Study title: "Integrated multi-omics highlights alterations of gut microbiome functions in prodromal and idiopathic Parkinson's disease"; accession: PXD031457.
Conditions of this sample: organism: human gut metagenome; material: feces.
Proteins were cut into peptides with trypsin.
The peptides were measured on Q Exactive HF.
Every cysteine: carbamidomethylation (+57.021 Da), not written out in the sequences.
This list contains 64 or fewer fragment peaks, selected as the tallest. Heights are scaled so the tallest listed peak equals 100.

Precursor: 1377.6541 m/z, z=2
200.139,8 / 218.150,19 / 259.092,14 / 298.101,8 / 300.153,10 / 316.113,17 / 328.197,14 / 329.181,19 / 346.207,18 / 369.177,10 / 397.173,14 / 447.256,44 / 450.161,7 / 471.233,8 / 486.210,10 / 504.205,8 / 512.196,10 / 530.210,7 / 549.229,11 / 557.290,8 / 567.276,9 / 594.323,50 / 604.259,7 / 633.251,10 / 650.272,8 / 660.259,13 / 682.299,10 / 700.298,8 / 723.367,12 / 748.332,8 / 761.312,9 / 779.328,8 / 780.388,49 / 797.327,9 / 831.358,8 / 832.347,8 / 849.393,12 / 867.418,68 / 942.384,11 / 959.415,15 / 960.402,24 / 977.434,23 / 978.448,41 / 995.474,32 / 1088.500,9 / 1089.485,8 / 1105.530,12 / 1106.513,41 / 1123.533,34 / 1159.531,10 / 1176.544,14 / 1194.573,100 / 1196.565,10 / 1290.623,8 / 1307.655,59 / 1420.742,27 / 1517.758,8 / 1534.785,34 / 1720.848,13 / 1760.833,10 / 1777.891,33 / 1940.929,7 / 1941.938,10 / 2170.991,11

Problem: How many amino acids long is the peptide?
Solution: Number of residues: 25.

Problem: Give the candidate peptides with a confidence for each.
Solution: GLEEGVDNYGWNLLAQQSGEFTQAK
Assignment confidence: 0.99

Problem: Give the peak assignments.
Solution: 200.139 is y2-H2O, 218.150 is y2, 259.092 is internal-EE, 298.101 is internal-EEG-H2O, 300.153 is b3, 316.113 is internal-EEG, 328.197 is y3-H2O, 329.181 is y3-NH3, 346.207 is y3, 447.256 is y4, 450.161 is internal-DNYG, 471.233 is internal-GWNL, 567.276 is b6-H2O, 594.323 is y5, 682.299 is b7-H2O, 723.367 is y6, 780.388 is y7, 797.327 is b8-NH3, 867.418 is y8, 959.415 is b9-H2O, 960.402 is b9-NH3, 978.448 is y9-NH3, 995.474 is y9, 1105.530 is y10-H2O, 1106.513 is y10-NH3, 1123.533 is y10, 1194.573 is y11, 1290.623 is y12-NH3, 1307.655 is y12, 1420.742 is y13, 1517.758 is y14-NH3, 1534.785 is y14, 1720.848 is y15, 1777.891 is y16, 1940.929 is y17, 1941.938 is y17 M+1